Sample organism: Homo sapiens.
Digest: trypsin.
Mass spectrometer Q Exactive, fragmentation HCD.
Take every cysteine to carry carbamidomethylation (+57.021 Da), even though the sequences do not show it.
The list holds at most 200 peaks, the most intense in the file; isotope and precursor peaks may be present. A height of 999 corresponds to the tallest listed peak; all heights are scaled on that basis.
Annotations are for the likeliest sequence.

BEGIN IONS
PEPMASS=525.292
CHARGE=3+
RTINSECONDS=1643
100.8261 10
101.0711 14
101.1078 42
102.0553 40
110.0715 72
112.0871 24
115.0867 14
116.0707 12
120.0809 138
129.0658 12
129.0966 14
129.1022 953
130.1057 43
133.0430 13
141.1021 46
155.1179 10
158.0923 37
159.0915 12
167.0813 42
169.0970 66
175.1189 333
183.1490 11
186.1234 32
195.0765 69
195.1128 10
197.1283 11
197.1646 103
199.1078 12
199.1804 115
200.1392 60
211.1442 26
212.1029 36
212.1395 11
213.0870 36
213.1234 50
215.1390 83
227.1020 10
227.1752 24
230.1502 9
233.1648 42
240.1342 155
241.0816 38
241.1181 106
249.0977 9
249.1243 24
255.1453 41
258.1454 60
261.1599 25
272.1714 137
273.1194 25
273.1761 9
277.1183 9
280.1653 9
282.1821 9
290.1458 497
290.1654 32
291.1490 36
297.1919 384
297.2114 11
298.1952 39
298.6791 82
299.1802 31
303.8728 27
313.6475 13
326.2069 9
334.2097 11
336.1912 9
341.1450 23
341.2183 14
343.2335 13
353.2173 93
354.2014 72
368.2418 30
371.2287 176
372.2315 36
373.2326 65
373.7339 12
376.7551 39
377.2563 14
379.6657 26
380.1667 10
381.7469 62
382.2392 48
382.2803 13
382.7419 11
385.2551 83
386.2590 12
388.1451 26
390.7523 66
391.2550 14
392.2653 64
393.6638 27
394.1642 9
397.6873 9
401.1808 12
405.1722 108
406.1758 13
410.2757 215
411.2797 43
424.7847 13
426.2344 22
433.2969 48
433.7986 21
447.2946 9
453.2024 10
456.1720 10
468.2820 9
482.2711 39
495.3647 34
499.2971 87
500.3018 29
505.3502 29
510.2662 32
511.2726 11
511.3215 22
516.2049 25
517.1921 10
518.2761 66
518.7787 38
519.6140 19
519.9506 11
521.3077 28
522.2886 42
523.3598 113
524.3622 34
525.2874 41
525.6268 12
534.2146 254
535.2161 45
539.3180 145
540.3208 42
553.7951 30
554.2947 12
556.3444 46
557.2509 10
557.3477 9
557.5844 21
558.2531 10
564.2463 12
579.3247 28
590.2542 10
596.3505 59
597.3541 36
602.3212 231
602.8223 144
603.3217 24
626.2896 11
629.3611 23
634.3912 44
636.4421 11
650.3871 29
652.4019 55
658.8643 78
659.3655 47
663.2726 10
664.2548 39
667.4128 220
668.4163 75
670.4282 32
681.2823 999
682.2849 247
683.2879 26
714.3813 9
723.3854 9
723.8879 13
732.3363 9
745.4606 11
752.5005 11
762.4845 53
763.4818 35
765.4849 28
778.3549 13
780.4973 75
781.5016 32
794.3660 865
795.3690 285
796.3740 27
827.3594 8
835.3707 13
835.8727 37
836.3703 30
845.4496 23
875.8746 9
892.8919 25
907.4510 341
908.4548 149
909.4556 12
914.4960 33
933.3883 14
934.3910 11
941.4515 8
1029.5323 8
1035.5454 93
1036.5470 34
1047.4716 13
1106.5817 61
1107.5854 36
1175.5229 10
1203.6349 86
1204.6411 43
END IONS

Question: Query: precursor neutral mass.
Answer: That works out to 1572.854 Da: (m/z − 1.00728) × 3.

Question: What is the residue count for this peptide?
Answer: Its length is 13 residues.

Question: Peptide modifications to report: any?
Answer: No.

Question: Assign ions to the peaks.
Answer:
m/z 101.11: a1
m/z 102.06: imm. E
m/z 112.09: imm. R-NH3
m/z 120.08: imm. F
m/z 141.10: internal PA-CO
m/z 158.09: y1-NH3
m/z 169.10: internal PA
m/z 175.12: y1
m/z 183.15: internal IP-CO
m/z 199.18: internal II-CO
m/z 200.14: internal AK
m/z 211.14: internal IP
m/z 227.18: internal II
m/z 230.15: a2
m/z 240.13: b2-H2O
m/z 241.12: b2-NH3
m/z 249.12: internal FE-CO
m/z 258.15: b2
m/z 261.16: b5-H2O++
m/z 273.12: y2-NH3
m/z 277.12: internal FE
m/z 282.18: internal IPA
m/z 290.15: y2
m/z 291.15: y2 isotope
m/z 297.19: internal PAK
m/z 298.20: internal PAK isotope
m/z 334.21: b6++
m/z 341.15: y5++
m/z 343.23: a3
m/z 353.22: b3-H2O
m/z 354.20: b3-NH3
m/z 371.23: b3
m/z 372.23: b3 isotope
m/z 381.75: b7-H2O++
m/z 382.24: b7-NH3++
m/z 382.74: b7-NH3++ isotope
m/z 388.15: y3-NH3
m/z 390.75: b7++
m/z 391.26: b7++ isotope
m/z 397.69: y6++
m/z 405.17: y3
m/z 406.18: y3 isotope
m/z 410.28: internal IPAK
m/z 411.28: internal IPAK isotope
m/z 447.29: b8++
m/z 468.28: b4
m/z 511.32: a5
m/z 516.20: y4-H2O
m/z 517.19: y4-NH3
m/z 518.28: y8++
m/z 518.78: y8++ isotope
m/z 519.61: precursor-NH3+++
m/z 519.95: precursor-NH3+++ isotope
m/z 521.31: b5-H2O
m/z 522.29: b5-NH3
m/z 523.36: internal PAKII
m/z 524.36: internal PAKII isotope
m/z 525.29: precursor+++
m/z 525.63: precursor+++ isotope
m/z 534.21: y4
m/z 535.22: y4 isotope
m/z 539.32: b5
m/z 540.32: b5 isotope
m/z 553.80: y9++
m/z 554.29: y9++ isotope
m/z 602.32: y10++
m/z 602.82: y10++ isotope
m/z 603.32: y10++ 2nd isotope
m/z 650.39: b6-NH3
m/z 658.86: y11++
m/z 659.37: y11++ isotope
m/z 663.27: y5-H2O
m/z 664.25: y5-NH3
m/z 667.41: b6
m/z 668.42: b6 isotope
m/z 670.43: internal PAKIIF
m/z 681.28: y5
m/z 682.28: y5 isotope
m/z 683.29: y5 2nd isotope
m/z 714.38: y12-H2O++
m/z 723.39: y12++
m/z 723.89: y12++ isotope
m/z 752.50: a7
m/z 762.48: b7-H2O
m/z 763.48: b7-H2O isotope
m/z 780.50: b7
m/z 781.50: b7 isotope
m/z 794.37: y6
m/z 795.37: y6 isotope
m/z 796.37: y6 2nd isotope
m/z 907.45: y7
m/z 908.45: y7 isotope
m/z 909.46: y7 2nd isotope
m/z 1035.55: y8
m/z 1036.55: y8 isotope
m/z 1106.58: y9
m/z 1107.59: y9 isotope
m/z 1203.63: y10
m/z 1204.64: y10 isotope

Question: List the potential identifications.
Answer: {"KEIPAKIIFEDDR": "99%"}

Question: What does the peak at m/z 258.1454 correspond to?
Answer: The ion at m/z 258.1454 is b2, corresponding to the first 2 residues (KE), charge 1+.

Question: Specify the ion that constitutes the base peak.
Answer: You are looking at y5 at m/z 681.2823, which corresponds to the last 5 residues (FEDDR), charge 1+.